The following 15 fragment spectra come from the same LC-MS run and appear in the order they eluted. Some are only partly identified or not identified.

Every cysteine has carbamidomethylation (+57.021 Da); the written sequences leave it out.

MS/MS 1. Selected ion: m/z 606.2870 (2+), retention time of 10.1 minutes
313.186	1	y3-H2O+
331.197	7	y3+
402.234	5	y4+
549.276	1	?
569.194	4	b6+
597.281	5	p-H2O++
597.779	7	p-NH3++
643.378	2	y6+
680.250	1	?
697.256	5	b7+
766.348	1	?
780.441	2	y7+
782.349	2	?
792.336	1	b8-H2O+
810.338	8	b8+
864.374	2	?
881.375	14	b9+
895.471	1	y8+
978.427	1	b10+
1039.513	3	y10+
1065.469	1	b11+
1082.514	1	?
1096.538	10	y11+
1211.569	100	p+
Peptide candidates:
#1 N[Deamidated]GGSDHQIAPSK 99%

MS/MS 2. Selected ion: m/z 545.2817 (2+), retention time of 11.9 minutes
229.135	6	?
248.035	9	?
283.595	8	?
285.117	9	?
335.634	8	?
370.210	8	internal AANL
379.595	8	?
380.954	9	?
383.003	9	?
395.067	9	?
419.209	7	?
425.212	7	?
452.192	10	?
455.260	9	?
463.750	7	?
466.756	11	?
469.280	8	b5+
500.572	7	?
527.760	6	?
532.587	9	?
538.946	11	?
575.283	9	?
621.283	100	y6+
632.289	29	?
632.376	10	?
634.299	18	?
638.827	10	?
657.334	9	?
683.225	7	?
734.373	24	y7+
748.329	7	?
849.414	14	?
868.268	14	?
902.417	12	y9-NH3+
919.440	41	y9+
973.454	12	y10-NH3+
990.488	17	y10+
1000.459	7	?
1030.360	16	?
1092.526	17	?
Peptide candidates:
#1 VAANLN[Deamidated]SGQSK 45%
#2 VAANLNSGQ[Deamidated]SK 25%

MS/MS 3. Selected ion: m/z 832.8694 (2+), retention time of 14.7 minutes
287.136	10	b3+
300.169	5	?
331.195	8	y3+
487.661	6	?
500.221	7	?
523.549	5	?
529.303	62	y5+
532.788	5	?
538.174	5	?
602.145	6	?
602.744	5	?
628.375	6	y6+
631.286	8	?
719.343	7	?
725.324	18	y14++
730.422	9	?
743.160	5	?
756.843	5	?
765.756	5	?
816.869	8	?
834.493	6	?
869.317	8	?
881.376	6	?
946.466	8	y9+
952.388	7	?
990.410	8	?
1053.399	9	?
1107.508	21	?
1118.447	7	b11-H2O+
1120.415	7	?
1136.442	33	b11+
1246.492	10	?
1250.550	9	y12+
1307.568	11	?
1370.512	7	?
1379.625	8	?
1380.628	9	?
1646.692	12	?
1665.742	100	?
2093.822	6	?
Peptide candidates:
#1 TNAQGSCGCTVPTSPK 90%

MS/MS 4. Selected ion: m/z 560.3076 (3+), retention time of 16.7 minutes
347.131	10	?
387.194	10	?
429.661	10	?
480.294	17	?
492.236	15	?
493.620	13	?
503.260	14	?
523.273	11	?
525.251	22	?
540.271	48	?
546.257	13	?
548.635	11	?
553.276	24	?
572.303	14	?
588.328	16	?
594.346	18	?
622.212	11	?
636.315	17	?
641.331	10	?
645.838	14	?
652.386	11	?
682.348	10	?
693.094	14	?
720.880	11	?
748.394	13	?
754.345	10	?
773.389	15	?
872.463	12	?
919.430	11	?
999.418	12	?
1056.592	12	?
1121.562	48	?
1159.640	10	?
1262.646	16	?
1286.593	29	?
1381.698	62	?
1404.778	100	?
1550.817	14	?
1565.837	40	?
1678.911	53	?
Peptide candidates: unidentified

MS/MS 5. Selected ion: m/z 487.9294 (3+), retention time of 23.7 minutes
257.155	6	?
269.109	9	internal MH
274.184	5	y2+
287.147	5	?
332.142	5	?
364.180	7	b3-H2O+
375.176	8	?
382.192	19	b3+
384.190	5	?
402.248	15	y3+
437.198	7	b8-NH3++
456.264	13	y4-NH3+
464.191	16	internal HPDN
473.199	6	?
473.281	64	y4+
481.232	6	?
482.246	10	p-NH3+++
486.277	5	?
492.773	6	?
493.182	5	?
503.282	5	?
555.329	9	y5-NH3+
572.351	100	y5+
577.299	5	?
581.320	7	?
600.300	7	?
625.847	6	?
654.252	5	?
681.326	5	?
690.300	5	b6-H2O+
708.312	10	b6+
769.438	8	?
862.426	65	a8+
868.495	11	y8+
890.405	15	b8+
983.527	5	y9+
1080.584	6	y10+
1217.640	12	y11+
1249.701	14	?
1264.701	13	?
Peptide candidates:
#1 IMHPDNT[Dehydrated]VVAQVR 80%
#2 IMHPD[Dehydrated]NTVVAQVR 5%

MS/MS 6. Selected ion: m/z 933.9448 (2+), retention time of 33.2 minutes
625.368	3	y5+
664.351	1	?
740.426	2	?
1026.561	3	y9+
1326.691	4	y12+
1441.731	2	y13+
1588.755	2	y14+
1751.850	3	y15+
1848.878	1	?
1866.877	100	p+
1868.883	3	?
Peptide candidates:
#1 DYFN[Deamidated]GGWSTVNPQKPR 85%

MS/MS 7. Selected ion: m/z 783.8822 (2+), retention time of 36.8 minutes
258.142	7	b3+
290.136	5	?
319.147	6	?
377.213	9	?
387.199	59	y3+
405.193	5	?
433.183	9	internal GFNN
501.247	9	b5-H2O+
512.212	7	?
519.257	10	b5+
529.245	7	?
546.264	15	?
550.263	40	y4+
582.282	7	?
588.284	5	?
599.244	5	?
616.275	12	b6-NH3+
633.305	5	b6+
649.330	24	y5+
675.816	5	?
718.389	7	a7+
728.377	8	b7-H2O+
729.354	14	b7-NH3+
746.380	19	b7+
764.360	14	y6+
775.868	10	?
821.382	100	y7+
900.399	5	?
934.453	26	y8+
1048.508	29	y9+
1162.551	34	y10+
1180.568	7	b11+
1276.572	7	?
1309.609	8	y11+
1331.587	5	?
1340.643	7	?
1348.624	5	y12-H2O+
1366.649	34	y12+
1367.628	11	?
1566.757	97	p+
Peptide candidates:
#1 TVGFNNIGDVYPDR 99%

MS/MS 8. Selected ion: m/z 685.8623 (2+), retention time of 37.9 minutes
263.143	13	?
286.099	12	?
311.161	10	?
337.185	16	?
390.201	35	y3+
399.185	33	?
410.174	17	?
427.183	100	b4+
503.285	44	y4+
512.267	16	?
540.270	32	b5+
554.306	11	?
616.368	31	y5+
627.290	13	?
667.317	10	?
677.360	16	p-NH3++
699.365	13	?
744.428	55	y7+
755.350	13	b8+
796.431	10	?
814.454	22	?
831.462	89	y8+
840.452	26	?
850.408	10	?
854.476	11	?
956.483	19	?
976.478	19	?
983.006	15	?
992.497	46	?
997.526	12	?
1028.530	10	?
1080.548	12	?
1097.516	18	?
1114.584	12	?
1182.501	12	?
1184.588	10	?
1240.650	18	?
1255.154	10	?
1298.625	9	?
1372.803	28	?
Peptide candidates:
#1 TDLN[Ammonia-loss]LSGALIQDK 70%

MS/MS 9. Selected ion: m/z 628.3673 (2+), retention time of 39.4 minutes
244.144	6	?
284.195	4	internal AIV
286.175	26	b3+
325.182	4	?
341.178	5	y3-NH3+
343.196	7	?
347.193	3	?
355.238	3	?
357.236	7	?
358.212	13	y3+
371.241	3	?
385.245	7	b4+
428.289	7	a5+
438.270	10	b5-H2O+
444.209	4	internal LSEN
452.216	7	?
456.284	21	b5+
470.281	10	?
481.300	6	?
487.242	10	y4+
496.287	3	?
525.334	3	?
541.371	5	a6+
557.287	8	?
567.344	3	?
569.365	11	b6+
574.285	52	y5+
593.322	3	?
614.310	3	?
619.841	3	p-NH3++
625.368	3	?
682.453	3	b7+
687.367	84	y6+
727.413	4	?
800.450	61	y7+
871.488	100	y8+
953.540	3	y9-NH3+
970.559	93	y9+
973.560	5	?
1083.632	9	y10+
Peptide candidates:
#1 TAIVAILSENPK 99%

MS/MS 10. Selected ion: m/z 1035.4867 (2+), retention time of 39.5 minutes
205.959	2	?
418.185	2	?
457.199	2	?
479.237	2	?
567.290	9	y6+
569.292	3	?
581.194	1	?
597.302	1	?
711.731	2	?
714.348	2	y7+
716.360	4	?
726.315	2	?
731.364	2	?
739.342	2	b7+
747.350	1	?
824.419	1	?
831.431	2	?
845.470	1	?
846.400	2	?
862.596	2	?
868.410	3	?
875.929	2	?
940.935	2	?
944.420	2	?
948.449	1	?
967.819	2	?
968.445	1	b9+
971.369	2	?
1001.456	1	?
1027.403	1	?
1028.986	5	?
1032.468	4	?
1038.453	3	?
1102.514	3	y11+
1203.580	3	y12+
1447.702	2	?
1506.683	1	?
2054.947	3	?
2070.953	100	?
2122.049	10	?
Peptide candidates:
#1 LGGSYFNQTASTEFPTVGGH 85%

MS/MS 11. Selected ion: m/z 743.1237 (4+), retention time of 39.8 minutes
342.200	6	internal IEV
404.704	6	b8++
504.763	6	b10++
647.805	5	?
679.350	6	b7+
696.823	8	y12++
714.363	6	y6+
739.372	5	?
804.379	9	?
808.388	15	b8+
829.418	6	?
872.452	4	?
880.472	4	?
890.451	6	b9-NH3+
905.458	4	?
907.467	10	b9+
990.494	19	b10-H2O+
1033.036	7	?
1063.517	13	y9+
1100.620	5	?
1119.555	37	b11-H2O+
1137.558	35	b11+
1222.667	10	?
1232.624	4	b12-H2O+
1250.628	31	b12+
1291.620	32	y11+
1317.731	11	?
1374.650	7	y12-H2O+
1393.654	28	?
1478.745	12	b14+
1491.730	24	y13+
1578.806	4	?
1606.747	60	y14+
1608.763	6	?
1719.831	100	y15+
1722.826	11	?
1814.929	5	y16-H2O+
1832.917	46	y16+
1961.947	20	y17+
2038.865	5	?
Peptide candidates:
#1 SIHNGGIEVTEIIDVTPMPHN[Deamidated]GCRPPK 80%

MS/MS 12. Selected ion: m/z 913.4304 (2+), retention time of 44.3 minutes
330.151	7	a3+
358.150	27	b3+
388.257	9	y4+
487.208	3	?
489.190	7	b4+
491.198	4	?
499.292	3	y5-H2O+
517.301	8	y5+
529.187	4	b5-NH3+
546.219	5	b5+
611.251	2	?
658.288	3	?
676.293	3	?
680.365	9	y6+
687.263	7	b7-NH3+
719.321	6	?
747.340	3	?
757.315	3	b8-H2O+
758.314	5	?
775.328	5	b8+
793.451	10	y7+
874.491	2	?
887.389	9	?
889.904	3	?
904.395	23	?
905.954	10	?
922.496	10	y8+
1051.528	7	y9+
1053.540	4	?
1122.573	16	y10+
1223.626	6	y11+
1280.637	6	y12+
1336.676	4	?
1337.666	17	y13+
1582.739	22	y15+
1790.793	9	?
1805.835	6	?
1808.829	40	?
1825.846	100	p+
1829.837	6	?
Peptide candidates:
#1 GWNMGGTAQ[Deamidated]ELYEAGIK 99%

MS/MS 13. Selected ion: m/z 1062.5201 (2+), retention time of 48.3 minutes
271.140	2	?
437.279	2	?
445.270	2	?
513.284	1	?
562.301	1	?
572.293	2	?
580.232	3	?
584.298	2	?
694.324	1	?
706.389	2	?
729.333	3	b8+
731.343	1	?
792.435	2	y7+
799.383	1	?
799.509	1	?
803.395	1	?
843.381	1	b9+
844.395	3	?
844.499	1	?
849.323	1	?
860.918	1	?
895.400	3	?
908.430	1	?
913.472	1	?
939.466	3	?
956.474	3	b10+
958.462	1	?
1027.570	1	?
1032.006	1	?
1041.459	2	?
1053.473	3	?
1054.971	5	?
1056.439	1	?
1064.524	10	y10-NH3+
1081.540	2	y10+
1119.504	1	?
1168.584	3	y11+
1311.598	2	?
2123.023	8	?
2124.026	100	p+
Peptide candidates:
#1 EN[Deamidated]GGGSIINISSMASQYGIPK 55%

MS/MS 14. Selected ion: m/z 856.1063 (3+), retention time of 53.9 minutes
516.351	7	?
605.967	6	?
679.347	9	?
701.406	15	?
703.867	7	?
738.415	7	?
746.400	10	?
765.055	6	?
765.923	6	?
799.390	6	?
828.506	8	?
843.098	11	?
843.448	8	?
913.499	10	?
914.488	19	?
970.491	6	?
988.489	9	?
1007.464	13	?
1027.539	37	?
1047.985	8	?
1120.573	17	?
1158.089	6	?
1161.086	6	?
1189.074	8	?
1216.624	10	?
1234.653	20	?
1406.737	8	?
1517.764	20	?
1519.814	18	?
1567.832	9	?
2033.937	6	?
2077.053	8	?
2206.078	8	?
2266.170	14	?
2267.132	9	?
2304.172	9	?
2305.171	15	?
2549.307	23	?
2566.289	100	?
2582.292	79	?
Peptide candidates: unknown

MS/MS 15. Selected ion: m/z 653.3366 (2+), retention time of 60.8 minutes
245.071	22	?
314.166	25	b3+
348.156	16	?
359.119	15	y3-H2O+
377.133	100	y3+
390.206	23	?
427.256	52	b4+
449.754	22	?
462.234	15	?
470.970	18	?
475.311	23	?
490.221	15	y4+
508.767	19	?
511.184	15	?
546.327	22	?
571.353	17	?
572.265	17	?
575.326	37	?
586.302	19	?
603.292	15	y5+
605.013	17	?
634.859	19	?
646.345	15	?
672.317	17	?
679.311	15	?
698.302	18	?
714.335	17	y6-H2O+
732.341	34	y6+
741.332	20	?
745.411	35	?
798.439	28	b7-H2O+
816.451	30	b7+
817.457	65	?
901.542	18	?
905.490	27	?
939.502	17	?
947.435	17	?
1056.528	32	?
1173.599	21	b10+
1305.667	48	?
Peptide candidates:
#1 ALELFELIDEN 99%

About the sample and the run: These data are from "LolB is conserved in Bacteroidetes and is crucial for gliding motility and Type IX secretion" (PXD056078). Organism of origin: Flavobacterium johnsoniae. Digest: trypsin. The instrument in this experiment was timsTOF Pro.